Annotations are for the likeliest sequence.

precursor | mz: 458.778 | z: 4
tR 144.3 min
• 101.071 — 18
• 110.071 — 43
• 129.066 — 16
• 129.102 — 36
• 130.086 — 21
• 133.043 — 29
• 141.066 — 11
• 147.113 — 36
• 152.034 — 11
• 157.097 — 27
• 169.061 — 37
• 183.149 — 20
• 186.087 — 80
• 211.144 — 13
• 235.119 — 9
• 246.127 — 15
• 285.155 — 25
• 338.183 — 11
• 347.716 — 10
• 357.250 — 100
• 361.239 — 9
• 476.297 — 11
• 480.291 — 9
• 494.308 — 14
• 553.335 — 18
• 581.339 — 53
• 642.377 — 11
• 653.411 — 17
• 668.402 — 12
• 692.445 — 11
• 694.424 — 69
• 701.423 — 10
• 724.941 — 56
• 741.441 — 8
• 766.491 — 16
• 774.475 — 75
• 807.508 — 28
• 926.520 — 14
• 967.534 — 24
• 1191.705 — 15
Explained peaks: 147.113 -> y1 | 357.250 -> y3 | 494.308 -> y4 | 581.339 -> y5 | 694.424 -> y6 | 347.716 -> y6 2+ | 807.508 -> y7 | 967.534 -> y8 | 668.402 -> y11 2+ | 724.941 -> y12 2+ | 774.475 -> y13 2+ | 157.097 -> b2 | 285.155 -> b3 | 653.411 -> b6 | 130.086 -> y1-NH3 | 476.297 -> y4-H2O | 129.102 -> a2 | 183.149 -> PI-CO internal | 186.087 -> GQ internal | 211.144 -> PI internal | 235.119 -> HP internal | 338.183 -> LSH internal | 101.071 -> immonium Q | 110.071 -> immonium H | 133.043 -> immonium C(cam)
Candidates, best first:
* VGQVIRVIC[Carbamidomethyl]ILSHPIK: almost certain, 99%
Modified residues: carbamidomethylation on C9; Calculated monoisotopic mass: 1831.0866 Da; Intensity explained: 80%; Cleavages seen: 12 of 15; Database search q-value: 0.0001; Protein match: Rab GDP dissociation inhibitor beta (GDI2, P50395); Residues: 294-309; Organism: Homo sapiens; Stretches of unproven order: V1-G2, V7-I8, P14-I15

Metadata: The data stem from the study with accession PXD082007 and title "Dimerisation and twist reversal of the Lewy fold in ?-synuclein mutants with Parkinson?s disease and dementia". The sample analysed here came from Homo sapiens. Sample details: material: brain; extract: sarkosyl-insoluble fraction; method: label-free LC-MS/MS, Q Exactive Plus. The peptides result from digestion with trypsin. Peptides were fragmented with HCD.